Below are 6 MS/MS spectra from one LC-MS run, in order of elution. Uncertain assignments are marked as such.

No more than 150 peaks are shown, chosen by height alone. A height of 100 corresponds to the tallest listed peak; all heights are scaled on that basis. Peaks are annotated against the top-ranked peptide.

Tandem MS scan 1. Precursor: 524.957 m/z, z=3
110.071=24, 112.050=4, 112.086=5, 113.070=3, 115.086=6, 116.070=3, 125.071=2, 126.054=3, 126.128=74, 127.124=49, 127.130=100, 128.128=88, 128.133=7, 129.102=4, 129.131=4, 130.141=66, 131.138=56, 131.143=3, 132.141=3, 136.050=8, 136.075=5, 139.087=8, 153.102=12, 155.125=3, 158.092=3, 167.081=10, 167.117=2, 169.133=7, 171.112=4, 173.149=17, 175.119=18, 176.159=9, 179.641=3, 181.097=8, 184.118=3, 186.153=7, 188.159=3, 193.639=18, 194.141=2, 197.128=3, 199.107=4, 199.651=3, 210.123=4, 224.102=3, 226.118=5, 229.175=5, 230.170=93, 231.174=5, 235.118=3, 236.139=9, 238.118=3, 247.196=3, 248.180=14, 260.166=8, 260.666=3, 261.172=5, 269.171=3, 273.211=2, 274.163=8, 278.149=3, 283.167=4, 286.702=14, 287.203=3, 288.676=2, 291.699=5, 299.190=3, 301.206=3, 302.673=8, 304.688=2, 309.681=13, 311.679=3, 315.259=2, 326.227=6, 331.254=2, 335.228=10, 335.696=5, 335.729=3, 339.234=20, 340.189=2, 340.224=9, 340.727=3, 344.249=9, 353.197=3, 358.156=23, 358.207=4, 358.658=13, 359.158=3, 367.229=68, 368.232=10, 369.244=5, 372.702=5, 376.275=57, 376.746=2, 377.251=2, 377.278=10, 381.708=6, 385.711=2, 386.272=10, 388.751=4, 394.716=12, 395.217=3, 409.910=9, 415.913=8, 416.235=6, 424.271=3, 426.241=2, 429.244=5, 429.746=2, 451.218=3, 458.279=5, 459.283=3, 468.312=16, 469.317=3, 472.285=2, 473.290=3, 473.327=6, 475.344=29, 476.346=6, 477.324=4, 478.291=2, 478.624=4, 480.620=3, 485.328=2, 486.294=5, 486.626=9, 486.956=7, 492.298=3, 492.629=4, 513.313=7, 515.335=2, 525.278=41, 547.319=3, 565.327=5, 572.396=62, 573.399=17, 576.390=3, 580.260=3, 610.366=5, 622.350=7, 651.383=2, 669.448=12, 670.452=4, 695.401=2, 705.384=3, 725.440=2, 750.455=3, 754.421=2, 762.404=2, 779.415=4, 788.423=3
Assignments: 127.130: tag reporter | 230.170: intact tag | 128.128: tag reporter | 126.128: tag reporter | 367.229: b1 | 130.141: tag reporter | 572.396: y3 | 376.275: y1 | 131.138: tag reporter | 127.124: tag reporter | 475.344: y2 | 110.071: imm(H) | 339.234: a1 | 573.399: y3+i | 286.702: y3(2+) | 669.448: y4 | 335.228: y4(2+) | 368.232: b1+i | 377.278: y1+i | 274.163: b3-H2O(2+) | 302.673: b4-H2O(2+) | 622.350: b4 | 128.133: tag reporter | 476.346: y2+i | 231.174: intact tag+i | 565.327: b3 | 492.629: parent-H3PO4(3+)+i | 129.131: tag reporter | 670.452: y4+i | 283.167: b3(2+) | 492.298: parent-H3PO4(3+) | 705.384: b5-H2O | 287.203: y3(2+)+i | 311.679: b4(2+) | 184.118: b1(2+) | 131.143: tag reporter | 132.141: tag reporter+i | 335.729: y4(2+)+i | 353.197: b5-H2O(2+) | 547.319: b3-H2O | 376.746: y5-H3PO4(2+) | 377.251: y5-H3PO4(2+)+i
Possible peptides:
  [+229.1629]-HPTGTT[+79.9663]PPVK[+229.1629], 0.70
  [+229.1629]-HPTGT[+79.9663]TPPVK[+229.1629], 0.25

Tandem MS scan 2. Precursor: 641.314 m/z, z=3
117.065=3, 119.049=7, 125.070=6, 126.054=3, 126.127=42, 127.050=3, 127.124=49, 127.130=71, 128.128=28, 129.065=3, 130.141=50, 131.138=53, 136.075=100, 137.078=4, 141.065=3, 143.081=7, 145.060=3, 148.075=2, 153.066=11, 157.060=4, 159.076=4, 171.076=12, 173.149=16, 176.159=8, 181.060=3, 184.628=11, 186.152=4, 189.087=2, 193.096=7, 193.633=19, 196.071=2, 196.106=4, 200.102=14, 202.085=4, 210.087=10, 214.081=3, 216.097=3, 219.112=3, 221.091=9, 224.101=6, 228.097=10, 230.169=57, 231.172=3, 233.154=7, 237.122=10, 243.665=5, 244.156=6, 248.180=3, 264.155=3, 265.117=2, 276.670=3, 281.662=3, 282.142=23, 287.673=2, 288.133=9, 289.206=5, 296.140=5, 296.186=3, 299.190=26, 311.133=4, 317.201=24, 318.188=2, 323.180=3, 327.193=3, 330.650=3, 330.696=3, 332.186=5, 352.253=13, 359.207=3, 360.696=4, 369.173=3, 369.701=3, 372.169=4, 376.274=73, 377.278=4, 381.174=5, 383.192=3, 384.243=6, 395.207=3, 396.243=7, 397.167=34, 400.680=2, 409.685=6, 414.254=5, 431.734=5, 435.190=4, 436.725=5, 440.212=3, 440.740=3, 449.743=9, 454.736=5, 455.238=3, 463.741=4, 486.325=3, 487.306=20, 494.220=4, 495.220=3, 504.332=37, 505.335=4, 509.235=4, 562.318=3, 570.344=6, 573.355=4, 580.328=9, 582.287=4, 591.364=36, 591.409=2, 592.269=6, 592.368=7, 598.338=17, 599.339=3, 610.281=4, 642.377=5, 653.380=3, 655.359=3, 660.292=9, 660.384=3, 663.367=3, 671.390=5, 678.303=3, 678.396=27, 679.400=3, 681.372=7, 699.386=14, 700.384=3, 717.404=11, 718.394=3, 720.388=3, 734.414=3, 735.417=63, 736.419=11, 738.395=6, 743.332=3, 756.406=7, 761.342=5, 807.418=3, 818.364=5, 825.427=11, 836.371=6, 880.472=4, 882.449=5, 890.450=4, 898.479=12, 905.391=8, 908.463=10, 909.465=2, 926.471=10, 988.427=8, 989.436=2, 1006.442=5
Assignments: 136.075: imm(Y) | 376.274: y1 | 127.130: tag reporter | 735.417: y5 | 230.169: intact tag | 131.138: tag reporter | 130.141: tag reporter | 127.124: tag reporter | 126.127: tag reporter | 504.332: y2 | 591.364: y3 | 397.167: b1 | 128.128: tag reporter | 678.396: y4 | 282.142: internal PPS | 487.306: y2-NH3 | 898.479: y6 | 171.076: internal ST-H2O | 736.419: y5+i | 717.404: y5-H2O | 825.427: b7-H3PO4 | 926.471: b8-H3PO4 | 237.122: internal TY-CO | 580.328: b4-H3PO4 | 660.292: b4-H2O | 221.091: internal YG | 449.743: y6(2+) | 905.391: b7-H2O | 592.368: y3+i | 396.243: b2-H3PO4 | 681.372: b5-H3PO4 | 193.096: internal YG-CO | 738.395: b6-H3PO4 | 244.156: y2-NH3(2+) | 836.371: b6 | 818.364: b6-H2O | 1006.442: b8-H2O | 761.342: b5-H2O | 505.335: y2+i | 137.078: imm(Y)+i | 377.278: y1+i | 573.355: y3-H2O | 880.472: y6-H2O | 159.076: internal TG | 494.220: b2 | 383.192: internal PPST | 440.740: y6-H2O(2+) | 369.173: a1 | 145.060: internal GS | 718.394: y5-NH3 | 231.172: intact tag+i | 216.097: internal SQ | 141.065: internal TG-H2O | 127.050: internal GS-H2O | 296.186: y3(2+) | 330.696: y4-H2O(2+) | 660.384: y4-H2O | 679.400: y4+i | 440.212: internal PPSTG | 117.065: internal GS-CO | 359.207: y5-H2O(2+) | 486.325: y2-H2O | 678.303: b4 | 287.673: y3-NH3(2+) | 265.117: internal TY | 189.087: internal ST
Possible peptides:
  [+229.1629]-S[+79.9663]PPSTGSTYGSSQK[+229.1629], 0.85
  [+229.1629]-SPPST[+79.9663]GSTYGSSQK[+229.1629], 0.05
Matched intensity: 68%

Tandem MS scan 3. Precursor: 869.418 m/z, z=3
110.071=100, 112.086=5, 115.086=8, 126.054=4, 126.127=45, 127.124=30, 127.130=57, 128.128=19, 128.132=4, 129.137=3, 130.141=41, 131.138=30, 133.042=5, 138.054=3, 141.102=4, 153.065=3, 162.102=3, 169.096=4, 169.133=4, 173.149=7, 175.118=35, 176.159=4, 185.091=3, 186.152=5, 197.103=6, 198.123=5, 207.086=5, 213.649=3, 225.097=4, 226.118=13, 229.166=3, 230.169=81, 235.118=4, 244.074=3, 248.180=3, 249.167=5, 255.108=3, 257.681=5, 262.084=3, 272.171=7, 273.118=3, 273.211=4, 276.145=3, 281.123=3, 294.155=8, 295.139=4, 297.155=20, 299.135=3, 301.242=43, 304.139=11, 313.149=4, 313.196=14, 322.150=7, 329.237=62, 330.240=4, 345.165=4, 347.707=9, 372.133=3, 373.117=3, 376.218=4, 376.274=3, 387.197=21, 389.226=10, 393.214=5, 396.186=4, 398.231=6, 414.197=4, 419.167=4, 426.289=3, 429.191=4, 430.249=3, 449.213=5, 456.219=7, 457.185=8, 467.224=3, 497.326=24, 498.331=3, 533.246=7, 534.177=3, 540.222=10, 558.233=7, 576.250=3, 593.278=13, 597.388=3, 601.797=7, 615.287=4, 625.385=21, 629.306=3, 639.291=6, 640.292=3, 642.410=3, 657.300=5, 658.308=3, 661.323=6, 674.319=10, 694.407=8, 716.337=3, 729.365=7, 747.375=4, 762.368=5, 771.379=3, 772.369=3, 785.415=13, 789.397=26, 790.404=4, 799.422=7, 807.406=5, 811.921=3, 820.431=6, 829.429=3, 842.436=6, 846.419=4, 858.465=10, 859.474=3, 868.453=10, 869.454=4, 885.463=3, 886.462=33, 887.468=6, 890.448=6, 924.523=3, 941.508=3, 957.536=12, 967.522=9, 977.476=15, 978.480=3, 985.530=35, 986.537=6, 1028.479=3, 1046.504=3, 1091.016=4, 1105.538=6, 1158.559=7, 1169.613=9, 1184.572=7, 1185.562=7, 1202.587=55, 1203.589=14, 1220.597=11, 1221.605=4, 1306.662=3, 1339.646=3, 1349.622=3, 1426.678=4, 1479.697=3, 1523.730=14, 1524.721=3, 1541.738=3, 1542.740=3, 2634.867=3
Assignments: 110.071: imm(H) | 230.169: intact tag | 329.237: b1 | 127.130: tag reporter | 1202.587: y11-H3PO4 | 126.127: tag reporter | 301.242: a1 | 130.141: tag reporter | 985.530: b7 | 175.118: y1 | 886.462: b6 | 131.138: tag reporter | 127.124: tag reporter | 789.397: y7-H3PO4 | 497.326: b3 | 625.385: b4 | 387.197: y3 | 297.155: internal PAQ | 128.128: tag reporter | 977.476: y9-H3PO4 | 1523.730: y14-H3PO4 | 1203.589: y11-H3PO4+i | 593.278: y5-H3PO4 | 785.415: b5 | 226.118: internal PQ | 957.536: a7 | 304.139: internal PSH-H2O | 858.465: a6 | 1169.613: b9 | 967.522: b7-H2O | 457.185: internal PAQC[+57.0215] | 456.219: y4-H3PO4 | 322.150: internal PSH | 601.797: y11-H3PO4(2+) | 558.233: internal PAQC[+57.0215]T | 986.537: b7+i | 887.468: b6+i | 197.103: internal SH-CO | 890.448: y8-H3PO4 | 1105.538: y10-H3PO4 | 657.300: internal PAQC[+57.0215]TV | 133.042: imm(C(cam)) | 198.123: internal PQ-CO | 207.086: internal SH-H2O | 762.368: y14-H3PO4(2+) | 112.086: imm(R-NH3) | 169.096: internal PA | 414.197: internal PQST | 225.097: internal SH | 295.139: internal PQS-H2O | 235.118: internal HP | 128.132: tag reporter | 1426.678: y13-H3PO4 | 330.240: b1+i | 141.102: internal PA-CO | 790.404: y7-H3PO4+i | 313.149: internal PQS | 244.074: internal C[+57.0215]T-H2O | 262.084: internal C[+57.0215]T | 129.137: tag reporter | 498.331: b3+i | 597.388: a4 | 273.118: y2-NH3 | 426.289: b2 | 1306.662: b10 | 1339.646: y12-H3PO4 | 1524.721: y14-H3PO4+i | 978.480: y9-H3PO4+i | 185.091: internal PS | 658.308: internal PAQC[+57.0215]TV+i | 859.474: a6+i
Possible peptides:
  [+229.1629]-VPAQC[+57.0215]TVPSHPQSTPVHS[+79.9663]PDR, 0.99
Matched intensity: 74%

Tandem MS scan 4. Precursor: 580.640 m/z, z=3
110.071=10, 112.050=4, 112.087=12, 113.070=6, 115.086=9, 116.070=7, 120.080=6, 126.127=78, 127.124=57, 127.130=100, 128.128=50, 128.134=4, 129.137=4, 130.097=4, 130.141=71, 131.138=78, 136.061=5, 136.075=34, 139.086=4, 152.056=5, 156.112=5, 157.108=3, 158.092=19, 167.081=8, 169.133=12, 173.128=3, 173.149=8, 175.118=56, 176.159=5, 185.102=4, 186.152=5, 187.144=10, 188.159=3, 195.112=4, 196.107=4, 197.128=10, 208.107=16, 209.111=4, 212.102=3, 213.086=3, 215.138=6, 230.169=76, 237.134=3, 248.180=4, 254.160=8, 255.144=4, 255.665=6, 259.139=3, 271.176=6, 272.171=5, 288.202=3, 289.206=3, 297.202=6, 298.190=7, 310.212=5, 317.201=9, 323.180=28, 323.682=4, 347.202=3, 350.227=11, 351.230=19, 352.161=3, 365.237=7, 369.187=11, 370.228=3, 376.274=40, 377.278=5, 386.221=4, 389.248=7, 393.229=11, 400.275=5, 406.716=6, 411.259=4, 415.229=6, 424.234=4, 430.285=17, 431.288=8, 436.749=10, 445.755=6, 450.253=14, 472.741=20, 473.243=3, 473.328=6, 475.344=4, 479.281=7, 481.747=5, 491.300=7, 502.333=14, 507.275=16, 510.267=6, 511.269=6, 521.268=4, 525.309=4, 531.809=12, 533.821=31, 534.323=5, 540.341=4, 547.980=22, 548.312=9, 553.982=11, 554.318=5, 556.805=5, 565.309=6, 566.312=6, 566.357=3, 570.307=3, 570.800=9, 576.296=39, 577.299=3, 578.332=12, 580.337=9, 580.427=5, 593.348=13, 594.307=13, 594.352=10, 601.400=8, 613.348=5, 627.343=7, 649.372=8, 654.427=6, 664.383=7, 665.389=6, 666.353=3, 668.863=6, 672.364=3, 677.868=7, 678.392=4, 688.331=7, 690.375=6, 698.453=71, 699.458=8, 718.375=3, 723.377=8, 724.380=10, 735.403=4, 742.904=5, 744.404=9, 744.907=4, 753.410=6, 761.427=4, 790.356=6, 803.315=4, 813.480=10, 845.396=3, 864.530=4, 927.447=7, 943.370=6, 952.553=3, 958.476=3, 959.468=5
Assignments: 127.130: tag reporter | 126.127: tag reporter | 131.138: tag reporter | 230.169: intact tag | 698.453: y6 | 130.141: tag reporter | 127.124: tag reporter | 175.118: y1 | 128.128: tag reporter | 576.296: b4-H3PO4 | 136.075: imm(Y) | 533.821: y9(2+) | 547.980: parent-H3PO4(3+) | 472.741: b7-H3PO4(2+) | 158.092: y1-NH3 | 507.275: b3 | 450.253: b2 | 502.333: y4 | 112.087: imm(R-NH3) | 393.229: b1 | 369.187: internal PRD | 813.480: y7 | 570.800: b9-H3PO4(2+) | 548.312: parent-H3PO4(3+)+i | 699.458: y6+i | 601.400: y5 | 365.237: a1 | 627.343: b10-H3PO4(2+) | 479.281: a3 | 677.868: b11-H3PO4(2+) | 389.248: y3 | 565.309: internal PRDPV | 271.176: y2-NH3 | 415.229: b6-H3PO4(2+) | 310.212: internal PVL | 534.323: y9(2+)+i | 678.392: internal PRDPVL | 411.259: internal PVLT | 525.309: y9-NH3(2+) | 128.134: tag reporter | 129.137: tag reporter | 521.268: b8-H3PO4(2+) | 952.553: y8-NH3 | 157.108: y1-H2O | 577.299: b4-H3PO4+i | 288.202: y2 | 473.243: b7-H3PO4(2+)+i
Possible peptides:
  [+229.1629]-YGGS[+79.9663]PRDPVLTLR, 0.99
Matched intensity: 59%

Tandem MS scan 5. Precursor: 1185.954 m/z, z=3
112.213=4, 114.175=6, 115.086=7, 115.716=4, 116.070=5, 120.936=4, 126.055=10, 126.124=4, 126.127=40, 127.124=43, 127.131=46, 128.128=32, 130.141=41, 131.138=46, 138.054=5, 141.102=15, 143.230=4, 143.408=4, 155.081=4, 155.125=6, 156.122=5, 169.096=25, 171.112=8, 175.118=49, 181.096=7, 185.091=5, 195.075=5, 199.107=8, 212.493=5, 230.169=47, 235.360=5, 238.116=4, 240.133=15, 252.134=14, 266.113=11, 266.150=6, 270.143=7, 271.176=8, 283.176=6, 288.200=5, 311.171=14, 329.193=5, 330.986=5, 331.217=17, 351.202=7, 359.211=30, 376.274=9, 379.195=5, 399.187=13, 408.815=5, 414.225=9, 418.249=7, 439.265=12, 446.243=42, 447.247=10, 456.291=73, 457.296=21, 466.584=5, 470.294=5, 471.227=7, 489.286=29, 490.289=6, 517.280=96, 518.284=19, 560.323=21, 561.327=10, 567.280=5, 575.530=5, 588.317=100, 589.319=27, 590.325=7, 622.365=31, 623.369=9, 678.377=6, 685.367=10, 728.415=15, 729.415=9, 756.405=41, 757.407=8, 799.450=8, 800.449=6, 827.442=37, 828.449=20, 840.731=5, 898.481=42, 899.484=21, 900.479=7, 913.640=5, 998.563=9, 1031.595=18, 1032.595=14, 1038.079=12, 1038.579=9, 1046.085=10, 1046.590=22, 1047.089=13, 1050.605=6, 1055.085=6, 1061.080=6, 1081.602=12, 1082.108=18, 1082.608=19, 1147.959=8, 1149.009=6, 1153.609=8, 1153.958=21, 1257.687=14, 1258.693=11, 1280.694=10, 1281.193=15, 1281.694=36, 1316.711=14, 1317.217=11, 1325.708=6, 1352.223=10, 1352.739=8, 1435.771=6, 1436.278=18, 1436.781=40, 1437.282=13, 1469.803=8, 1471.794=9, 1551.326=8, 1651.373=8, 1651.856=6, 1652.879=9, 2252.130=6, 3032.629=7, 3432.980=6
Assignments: 588.317: b4 | 517.280: b3 | 456.291: y4 | 175.118: y1 | 230.169: intact tag | 131.138: tag reporter | 127.131: tag reporter | 127.124: tag reporter | 898.481: b8 | 446.243: b2 | 130.141: tag reporter | 756.405: b6 | 1436.781: y29-H3PO4(2+)+2i | 126.127: tag reporter | 827.442: b7 | 1281.694: y25-H3PO4(2+)+2i | 128.128: tag reporter | 622.365: y6-H3PO4 | 359.211: b1 | 489.286: a3 | 589.319: b4+i | 169.096: internal AP | 1046.590: y20-H3PO4(2+)+i | 899.484: b8+i | 457.296: y4+i | 560.323: a4 | 828.449: b7+i | 518.284: b3+i | 1082.608: y21-H3PO4(2+)+2i | 1082.108: y21-H3PO4(2+)+i | 1031.595: y10-H3PO4 | 1436.278: y29-H3PO4(2+)+i | 331.217: a1 | 141.102: internal AP-CO | 728.415: a6 | 240.133: internal AAP | 1281.193: y25-H3PO4(2+)+i | 311.171: internal AAPA | 1257.687: y12-H3PO4 | 1032.595: y10-H3PO4+i | 252.134: internal APT-H2O | 1047.089: y20-H3PO4(2+)+2i | 1437.282: y29-H3PO4(2+)+3i | 399.187: internal PTAE | 1081.602: y21-H3PO4(2+) | 439.265: y4-NH3 | 1258.693: y12-H3PO4+i | 685.367: b5 | 1280.694: y25-H3PO4(2+) | 1046.085: y20-H3PO4(2+) | 447.247: b2+i | 561.327: a4+i | 623.369: y6-H3PO4+i | 729.415: a6+i | 799.450: a7 | 757.407: b6+i | 171.112: internal PT-CO | 271.176: y2-NH3 | 199.107: internal PT | 900.479: b8+2i | 418.249: a2 | 181.096: internal PT-H2O | 590.325: b4+2i | 270.143: internal APT | 1435.771: y29-H3PO4(2+) | 800.449: a7+i | 490.289: a3+i | 266.150: internal APP | 288.200: y2 | 185.091: internal PS | 379.195: internal PPPS | 126.124: tag reporter
Possible peptides:
  [+229.1629]-ESAAPAAAPTAEAPPPSVVTRPEPQALPS[+79.9663]PAIR, 0.99
Matched intensity: 80%

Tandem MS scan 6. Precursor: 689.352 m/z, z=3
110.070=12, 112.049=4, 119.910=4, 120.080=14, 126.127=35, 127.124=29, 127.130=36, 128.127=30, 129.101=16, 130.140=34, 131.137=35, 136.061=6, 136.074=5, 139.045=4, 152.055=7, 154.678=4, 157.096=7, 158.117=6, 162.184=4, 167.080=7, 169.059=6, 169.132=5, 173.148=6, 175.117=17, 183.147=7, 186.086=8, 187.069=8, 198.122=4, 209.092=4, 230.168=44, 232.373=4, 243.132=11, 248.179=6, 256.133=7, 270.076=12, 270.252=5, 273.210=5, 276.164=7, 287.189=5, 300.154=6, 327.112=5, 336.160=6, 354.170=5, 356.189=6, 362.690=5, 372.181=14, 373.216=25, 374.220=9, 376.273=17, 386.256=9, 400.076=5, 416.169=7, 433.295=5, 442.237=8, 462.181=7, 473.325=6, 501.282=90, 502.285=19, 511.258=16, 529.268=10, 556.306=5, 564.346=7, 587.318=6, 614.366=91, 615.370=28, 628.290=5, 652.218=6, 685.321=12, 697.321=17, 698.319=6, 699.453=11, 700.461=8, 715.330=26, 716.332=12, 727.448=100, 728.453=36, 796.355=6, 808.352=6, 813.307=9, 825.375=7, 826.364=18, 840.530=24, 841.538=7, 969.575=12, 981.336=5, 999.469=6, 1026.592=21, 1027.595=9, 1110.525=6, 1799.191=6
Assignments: 727.448: b5 | 614.366: b4 | 501.282: b3 | 230.168: intact tag | 127.130: tag reporter | 728.453: b5+i | 131.137: tag reporter | 126.127: tag reporter | 130.140: tag reporter | 128.127: tag reporter | 127.124: tag reporter | 615.370: b4+i | 715.330: y7-H3PO4 | 373.216: y3 | 840.530: b6 | 1026.592: b8 | 502.285: b3+i | 175.117: y1 | 129.101: internal GV-CO | 716.332: y7-H3PO4+i | 969.575: b7 | 243.132: internal LE | 699.453: a5 | 529.268: y5-H3PO4 | 813.307: y7 | 1027.595: b8+i | 374.220: y3+i | 386.256: b2 | 187.069: internal EG | 700.461: a5+i | 442.237: y4-H3PO4 | 186.086: internal QG | 462.181: y8-H2O(2+) | 276.164: y2 | 841.538: b6+i | 157.096: internal GV | 300.154: internal LEG | 169.059: internal EG-H2O | 999.469: y10-H3PO4 | 356.189: y3-NH3 | 287.189: b1
Possible peptides:
  [+229.1629]-GVDLLLEGVQGESS[+79.9663]PTR, 0.90
  [+229.1629]-GVDLLLEGVQGES[+79.9663]SPTR, 0.05
Matched intensity: 72%

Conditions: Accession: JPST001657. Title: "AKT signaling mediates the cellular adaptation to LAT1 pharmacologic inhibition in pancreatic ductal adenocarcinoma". Organism(s): Homo sapiens. The study asks how pancreatic cancer cells adapt to pharmacologic inhibition of the amino acid transporter LAT1. MIA PaCa-2 cells were treated with the LAT1 inhibitor JPH203, and a second experiment combined it with the AKT inhibitor MK-2206. Each experiment is one TMT-multiplexed set: the phosphoproteomics set was enriched by IMAC and run as several fractions, and the combination set was run as two runs. The proteins had been digested by trypsin. MS instrument: Q Exactive.